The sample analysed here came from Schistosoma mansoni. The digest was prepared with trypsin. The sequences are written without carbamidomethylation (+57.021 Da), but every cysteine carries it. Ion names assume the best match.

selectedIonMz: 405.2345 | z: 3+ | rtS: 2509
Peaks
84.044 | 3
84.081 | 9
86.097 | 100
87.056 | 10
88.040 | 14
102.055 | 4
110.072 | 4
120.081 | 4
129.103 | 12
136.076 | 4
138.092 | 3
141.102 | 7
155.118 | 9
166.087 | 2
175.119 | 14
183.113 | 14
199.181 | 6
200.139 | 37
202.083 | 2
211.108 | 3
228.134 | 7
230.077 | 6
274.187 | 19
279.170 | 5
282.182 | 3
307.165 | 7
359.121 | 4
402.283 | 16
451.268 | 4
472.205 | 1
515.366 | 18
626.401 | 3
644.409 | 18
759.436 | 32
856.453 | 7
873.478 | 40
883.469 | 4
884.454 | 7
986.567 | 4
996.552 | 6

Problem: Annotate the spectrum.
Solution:
175.119 y1 +R
274.187 y2 +V
402.283 y3 +K
515.366 y4 +L
644.409 y5 +E
759.436 y6 +D
873.478 y7 +N
986.567 y8 +I
228.134 b2 +NL
626.401 y5-H2O
856.453 y7-NH3
211.108 b2-NH3
87.056 a1
200.139 a2
202.083 int. ND-CO
230.077 int. ND
359.121 int. NDE
472.205 int. INDE
84.044 immonium E-H2O
84.081 immonium K-NH3
86.097 immonium L/I
88.040 immonium D
102.055 immonium E

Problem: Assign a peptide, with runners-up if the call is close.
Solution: NLINDELKVR (very high, 99%)